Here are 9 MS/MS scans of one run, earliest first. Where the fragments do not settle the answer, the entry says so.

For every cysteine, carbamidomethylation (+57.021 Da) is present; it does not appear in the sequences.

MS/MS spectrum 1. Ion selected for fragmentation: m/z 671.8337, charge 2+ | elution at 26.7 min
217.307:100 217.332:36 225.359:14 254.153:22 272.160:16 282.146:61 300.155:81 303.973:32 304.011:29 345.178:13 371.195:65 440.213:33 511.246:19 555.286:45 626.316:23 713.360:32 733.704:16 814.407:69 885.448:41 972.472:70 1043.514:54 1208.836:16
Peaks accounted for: [(272.160, "a3"), (282.146, "b3-18"), (300.155, "b3"), (345.178, "int(SVAS)"), (371.195, "b4"), (440.213, "b5-18"), (511.246, "b6-18"), (555.286, "y5"), (626.316, "y6"), (713.360, "y7"), (814.407, "y8"), (885.448, "b10"), (972.472, "b11"), (1043.514, "y11")]
Top hit: [+42.0106]-ASVASATSAPSSHK
How sure: high
Could also be: none found

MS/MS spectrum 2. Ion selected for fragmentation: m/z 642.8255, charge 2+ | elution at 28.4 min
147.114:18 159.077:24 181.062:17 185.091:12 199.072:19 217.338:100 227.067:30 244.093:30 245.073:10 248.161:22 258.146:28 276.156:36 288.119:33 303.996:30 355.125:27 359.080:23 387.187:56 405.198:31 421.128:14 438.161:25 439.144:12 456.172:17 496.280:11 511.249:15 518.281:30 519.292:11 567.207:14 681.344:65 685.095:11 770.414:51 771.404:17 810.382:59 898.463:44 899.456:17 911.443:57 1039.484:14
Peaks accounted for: [(147.114, "y1"), (159.077, "b2"), (288.119, "b3"), (387.187, "b4"), (770.414, "y7"), (898.463, "y9")]
Top hit: SAEVGAPSEVNPK
How sure: fairly high
Could also be: none found

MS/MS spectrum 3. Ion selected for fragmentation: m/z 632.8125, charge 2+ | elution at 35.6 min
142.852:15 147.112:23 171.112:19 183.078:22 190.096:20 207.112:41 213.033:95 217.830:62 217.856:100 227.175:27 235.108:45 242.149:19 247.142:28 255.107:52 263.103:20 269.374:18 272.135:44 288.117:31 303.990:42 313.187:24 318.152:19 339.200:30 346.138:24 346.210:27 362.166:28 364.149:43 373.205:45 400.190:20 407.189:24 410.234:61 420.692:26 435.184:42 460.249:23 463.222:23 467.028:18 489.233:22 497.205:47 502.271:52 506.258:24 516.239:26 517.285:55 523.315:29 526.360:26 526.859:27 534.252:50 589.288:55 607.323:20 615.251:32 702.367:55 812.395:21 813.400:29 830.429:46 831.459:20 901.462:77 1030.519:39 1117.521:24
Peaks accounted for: [(147.112, "y1"), (207.112, "a2"), (235.108, "b2"), (288.117, "int(SEA)"), (313.187, "int(AQL)"), (346.138, "b3-18"), (364.149, "b3"), (407.189, "a4"), (435.184, "b4"), (460.249, "y4"), (589.288, "y5"), (702.367, "y6"), (813.400, "y7-17"), (830.429, "y7"), (901.462, "y8"), (1030.519, "y9"), (1117.521, "y10")]
Top hit: FSEAQLEQNAK
How sure: high
Could also be: none found

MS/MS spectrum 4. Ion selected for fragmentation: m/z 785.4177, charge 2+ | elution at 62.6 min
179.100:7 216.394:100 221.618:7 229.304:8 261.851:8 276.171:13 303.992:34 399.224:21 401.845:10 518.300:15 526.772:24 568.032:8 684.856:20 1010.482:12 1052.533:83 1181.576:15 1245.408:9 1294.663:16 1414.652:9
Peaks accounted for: [(276.171, "b2"), (518.300, "b4"), (526.772, "y10^2+"), (1052.533, "y10"), (1181.576, "y11"), (1294.663, "y12")]
Top hit: FKLEPPTGDELPAR
How sure: low
Could also be: none found

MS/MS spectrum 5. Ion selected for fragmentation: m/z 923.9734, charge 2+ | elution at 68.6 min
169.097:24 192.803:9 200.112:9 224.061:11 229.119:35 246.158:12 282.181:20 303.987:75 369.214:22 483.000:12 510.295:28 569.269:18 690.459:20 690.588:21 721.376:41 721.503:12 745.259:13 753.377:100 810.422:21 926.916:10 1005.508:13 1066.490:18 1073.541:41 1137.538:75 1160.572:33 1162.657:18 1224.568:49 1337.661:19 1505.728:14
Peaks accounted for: [(169.097, "int(PA)"), (229.119, "b2"), (246.158, "y2"), (282.181, "int(LPA)"), (369.214, "int(PALS)"), (510.295, "b5"), (569.269, "y10^2+"), (721.376, "y14-64^2+"), (753.377, "y14^2+"), (1073.541, "y10-64"), (1137.538, "y10"), (1160.572, "y11-64"), (1224.568, "y11"), (1337.661, "y12"), (1505.728, "y14")]
Top hit: VELPALSPTM[+15.9949]QM[+15.9949]GTIAR
How sure: fairly high
Could also be: none found

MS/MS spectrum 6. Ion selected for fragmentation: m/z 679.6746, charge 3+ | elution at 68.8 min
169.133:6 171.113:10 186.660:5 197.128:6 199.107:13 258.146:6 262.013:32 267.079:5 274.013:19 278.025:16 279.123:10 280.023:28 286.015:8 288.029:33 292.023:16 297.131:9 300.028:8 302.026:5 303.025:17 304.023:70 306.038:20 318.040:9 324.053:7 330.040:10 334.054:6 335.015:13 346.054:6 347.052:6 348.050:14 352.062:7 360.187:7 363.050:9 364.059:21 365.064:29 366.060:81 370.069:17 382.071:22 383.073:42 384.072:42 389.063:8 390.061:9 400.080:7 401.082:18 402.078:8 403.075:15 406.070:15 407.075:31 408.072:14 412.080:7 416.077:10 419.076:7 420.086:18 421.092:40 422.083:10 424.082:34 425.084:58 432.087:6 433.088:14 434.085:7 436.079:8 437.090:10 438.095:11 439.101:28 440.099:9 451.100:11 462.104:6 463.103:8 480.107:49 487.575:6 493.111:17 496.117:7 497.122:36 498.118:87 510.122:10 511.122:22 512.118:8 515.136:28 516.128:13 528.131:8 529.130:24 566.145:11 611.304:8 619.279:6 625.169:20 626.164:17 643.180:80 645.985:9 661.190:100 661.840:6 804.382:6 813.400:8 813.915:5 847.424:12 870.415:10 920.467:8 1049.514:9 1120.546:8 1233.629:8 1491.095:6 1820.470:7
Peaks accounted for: [(171.113, "a2"), (199.107, "b2"), (258.146, "y2-18"), (611.304, "y5"), (645.985, "y17^3+"), (804.382, "b7"), (813.400, "y14^2+"), (847.424, "y7"), (870.415, "y15^2+"), (1049.514, "y9"), (1120.546, "y10"), (1233.629, "y11")]
Top hit: TPVNYTQLAAMHVTYAEK
How sure: fairly high
Could also be: none found

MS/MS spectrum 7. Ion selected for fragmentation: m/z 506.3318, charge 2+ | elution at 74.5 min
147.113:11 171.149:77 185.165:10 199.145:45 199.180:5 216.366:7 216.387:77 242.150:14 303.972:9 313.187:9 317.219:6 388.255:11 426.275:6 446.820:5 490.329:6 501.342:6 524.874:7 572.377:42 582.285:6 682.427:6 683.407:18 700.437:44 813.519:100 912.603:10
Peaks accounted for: [(147.113, "y1"), (171.149, "a2"), (199.145, "b2"), (242.150, "int(IQ)"), (313.187, "int(IQA)"), (317.219, "y3"), (388.255, "y4"), (426.275, "int(IQAL)"), (501.342, "y5"), (572.377, "y6"), (683.407, "y7-17"), (700.437, "y7"), (813.519, "y8")]
Top hit: VVIQALAGLK
How sure: high
Could also be: none found

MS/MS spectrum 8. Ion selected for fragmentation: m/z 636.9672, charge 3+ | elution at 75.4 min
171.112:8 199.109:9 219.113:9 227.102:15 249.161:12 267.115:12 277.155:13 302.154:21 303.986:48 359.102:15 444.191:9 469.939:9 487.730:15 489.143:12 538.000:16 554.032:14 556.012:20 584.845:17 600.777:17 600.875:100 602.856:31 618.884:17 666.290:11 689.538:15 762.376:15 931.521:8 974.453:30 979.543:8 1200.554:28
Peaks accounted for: [(171.112, "b2"), (302.154, "b3"), (487.730, "y8^2+"), (600.777, "y10^2+"), (666.290, "y11^2+"), (762.376, "y6"), (974.453, "y8"), (1200.554, "y10")]
Top hit: LGMLYMPEPDTHYVDK
How sure: fairly high
Could also be: none found

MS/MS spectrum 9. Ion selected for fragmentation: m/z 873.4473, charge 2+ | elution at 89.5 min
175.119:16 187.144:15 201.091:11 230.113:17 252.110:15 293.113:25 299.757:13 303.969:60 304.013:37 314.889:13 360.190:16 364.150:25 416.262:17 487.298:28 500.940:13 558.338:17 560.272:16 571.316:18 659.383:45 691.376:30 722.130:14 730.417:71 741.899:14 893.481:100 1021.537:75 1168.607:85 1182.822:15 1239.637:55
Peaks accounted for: [(175.119, "y1"), (187.144, "a2"), (293.113, "int(YE)"), (360.190, "b3-18"), (364.150, "int(YEA)"), (416.262, "y3"), (487.298, "y4"), (558.338, "y5"), (560.272, "b5-18"), (659.383, "y6"), (730.417, "y7"), (893.481, "y8"), (1021.537, "y9"), (1168.607, "y10"), (1239.637, "y11")]
Top hit: LTYEAFQYATAALQR
How sure: high
Could also be: none found

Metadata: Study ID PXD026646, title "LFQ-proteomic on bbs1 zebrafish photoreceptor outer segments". The sample was sourced from Danio rerio. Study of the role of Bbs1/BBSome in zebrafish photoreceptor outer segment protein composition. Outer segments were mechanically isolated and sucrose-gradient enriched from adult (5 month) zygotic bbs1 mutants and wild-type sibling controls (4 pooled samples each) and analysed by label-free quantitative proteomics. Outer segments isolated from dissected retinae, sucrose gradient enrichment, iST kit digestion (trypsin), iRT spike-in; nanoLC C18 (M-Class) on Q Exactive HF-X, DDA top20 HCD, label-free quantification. Conditions of this sample: material: photoreceptor outer segments (retina); genotype: wild type sibling; time: adult, 5 months; extract: sucrose gradient enriched outer segments. Protease for the digest: trypsin. Dissociation method: HCD.